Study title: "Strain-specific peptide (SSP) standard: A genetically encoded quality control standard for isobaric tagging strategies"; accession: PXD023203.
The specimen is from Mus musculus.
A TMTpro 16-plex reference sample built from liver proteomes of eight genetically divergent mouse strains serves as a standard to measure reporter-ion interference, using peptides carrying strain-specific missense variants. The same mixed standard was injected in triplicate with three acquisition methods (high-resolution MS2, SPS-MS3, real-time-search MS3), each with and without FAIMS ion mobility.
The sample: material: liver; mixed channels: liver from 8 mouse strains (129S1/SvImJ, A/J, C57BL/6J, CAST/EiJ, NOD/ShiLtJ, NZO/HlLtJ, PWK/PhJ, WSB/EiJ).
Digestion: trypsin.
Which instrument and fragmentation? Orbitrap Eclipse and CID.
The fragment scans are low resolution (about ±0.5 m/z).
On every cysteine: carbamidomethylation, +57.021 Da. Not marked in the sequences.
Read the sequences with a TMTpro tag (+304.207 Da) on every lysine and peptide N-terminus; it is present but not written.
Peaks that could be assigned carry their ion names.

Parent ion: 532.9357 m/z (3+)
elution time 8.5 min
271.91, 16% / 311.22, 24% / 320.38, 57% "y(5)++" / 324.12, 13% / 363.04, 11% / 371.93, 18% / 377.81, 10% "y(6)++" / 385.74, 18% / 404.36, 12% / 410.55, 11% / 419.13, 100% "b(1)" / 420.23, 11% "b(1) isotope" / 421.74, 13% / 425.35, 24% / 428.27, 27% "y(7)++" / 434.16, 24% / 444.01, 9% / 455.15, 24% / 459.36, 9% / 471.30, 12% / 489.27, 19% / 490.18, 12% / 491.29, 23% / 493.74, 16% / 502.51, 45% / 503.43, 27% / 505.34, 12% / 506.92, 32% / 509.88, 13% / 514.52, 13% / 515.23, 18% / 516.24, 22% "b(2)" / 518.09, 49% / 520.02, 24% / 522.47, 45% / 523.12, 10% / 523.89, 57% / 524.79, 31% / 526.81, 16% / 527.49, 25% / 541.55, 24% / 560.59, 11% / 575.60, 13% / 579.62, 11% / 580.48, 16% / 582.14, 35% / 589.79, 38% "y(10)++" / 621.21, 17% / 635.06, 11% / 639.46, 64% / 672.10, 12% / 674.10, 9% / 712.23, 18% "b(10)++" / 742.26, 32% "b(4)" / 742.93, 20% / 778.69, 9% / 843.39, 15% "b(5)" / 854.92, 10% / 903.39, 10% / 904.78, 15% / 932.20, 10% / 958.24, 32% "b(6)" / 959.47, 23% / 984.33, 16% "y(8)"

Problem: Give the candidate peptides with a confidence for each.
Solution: NPPETDPTEHR, 99%

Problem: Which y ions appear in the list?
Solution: y5, y6, y7, y8 and y10.

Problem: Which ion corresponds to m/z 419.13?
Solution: The peak at m/z 419.13 comes from b(1), that is, the first residue (N), charge 1+.